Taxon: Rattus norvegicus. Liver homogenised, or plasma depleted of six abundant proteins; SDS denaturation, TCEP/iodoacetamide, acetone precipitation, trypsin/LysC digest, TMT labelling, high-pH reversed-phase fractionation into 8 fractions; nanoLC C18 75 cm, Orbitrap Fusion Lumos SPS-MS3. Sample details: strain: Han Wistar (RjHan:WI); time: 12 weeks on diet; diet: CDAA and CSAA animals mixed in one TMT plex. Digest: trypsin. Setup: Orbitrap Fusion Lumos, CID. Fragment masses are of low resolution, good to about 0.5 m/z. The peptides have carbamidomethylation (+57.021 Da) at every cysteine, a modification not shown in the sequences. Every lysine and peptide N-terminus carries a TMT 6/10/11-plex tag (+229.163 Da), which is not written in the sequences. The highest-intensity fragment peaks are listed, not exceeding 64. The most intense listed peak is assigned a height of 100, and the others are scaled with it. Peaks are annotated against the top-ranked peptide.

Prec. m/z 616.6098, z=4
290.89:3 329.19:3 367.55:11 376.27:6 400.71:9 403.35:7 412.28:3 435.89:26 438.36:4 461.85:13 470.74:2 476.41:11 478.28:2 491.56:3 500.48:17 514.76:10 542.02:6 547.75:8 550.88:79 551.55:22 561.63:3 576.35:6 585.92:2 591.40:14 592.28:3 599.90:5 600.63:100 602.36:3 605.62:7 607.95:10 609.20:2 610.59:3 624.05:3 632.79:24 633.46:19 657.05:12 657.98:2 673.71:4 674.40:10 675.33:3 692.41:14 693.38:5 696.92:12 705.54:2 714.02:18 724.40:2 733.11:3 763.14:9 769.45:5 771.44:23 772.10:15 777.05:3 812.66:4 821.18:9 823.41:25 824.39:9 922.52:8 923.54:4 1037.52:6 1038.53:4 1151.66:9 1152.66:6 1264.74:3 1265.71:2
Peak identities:
y2++ 367.55
y1 376.27
y3++ 435.89
b6++ 461.85
y8+++ 476.41
b2 478.28
y4++ 500.48
y9+++ 514.76
y5++ 550.88
b8++ 576.35
b3 591.40
b3 iso1 592.28
y6++ 600.63
b9++ 632.79
y7++ 657.05
b4-H2O 674.40
b4-H2O iso1 675.33
b4 692.41
b4 iso1 693.38
b14+++ 696.92
y8++ 714.02
b11++ 733.11
y9++ 771.44
y10++ 821.18
b5 823.41
b5 iso1 824.39
b6 922.52
b6 iso1 923.54
b7 1037.52
b7 iso1 1038.53
b8 1151.66
b8 iso1 1152.66
b9 1264.74
b9 iso1 1265.71
Match: TFLTMVDNLVTEHKK
Assignment confidence: 0.99
Modifications: only the fixed ones | Mass error: -3.0 ppm | Backbone bonds with an ion: 13 of 14 | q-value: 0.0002 | Taxon: Rattus norvegicus | Order not shown by the fragments: T1-F2